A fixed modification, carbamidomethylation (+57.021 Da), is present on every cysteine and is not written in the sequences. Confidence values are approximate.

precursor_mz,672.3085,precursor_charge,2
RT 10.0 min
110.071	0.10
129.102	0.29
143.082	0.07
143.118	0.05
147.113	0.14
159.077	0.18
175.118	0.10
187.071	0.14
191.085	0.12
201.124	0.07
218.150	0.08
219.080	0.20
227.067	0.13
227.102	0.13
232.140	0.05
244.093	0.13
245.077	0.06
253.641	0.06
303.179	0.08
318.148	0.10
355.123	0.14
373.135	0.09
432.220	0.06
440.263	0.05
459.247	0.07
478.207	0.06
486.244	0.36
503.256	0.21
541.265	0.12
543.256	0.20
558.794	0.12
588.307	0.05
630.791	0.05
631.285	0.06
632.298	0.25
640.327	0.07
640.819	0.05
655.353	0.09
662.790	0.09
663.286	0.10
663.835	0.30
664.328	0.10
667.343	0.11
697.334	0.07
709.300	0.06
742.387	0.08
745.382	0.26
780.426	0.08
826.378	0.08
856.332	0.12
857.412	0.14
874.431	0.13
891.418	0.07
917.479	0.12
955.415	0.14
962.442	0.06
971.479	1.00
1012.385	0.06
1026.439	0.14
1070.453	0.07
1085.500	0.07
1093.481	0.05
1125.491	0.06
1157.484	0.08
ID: EDQPELEAEQR (almost certain)
Monoisotopic mass: 1342.6001 Da
Explained intensity: 37%
Bonds covered: 9 of 10
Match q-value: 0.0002
Residues whose order the peaks leave open: E1-D2
Identified fragments:
m/z 971.479: y8
m/z 486.244: y8^2+
m/z 745.382: y6
m/z 632.298: y5
m/z 503.256: y4
m/z 355.123: b3-18
m/z 874.431: y7
m/z 227.067: b2-18
m/z 541.265: y9-18^2+
m/z 175.118: y1
m/z 373.135: b3
m/z 303.179: y2
m/z 432.220: y3
m/z 245.077: b2
Likely also present: SMVAVM(+15.99)DSDSTGK [z=2] - y1 147.113, b2 219.080, b3 318.148, y7 709.300, y8 856.332, y10 1026.439

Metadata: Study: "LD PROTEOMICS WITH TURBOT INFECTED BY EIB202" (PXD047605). In terms of species, the sample is from Scophthalmus maximus. Conditions of this sample: material: liver lipid droplets; time: 48 hours post-injection; treatment: PBS injection (control). Enzymatic digestion was performed using trypsin. Acquisition details: instrument Q Exactive HF, fragmentation HCD.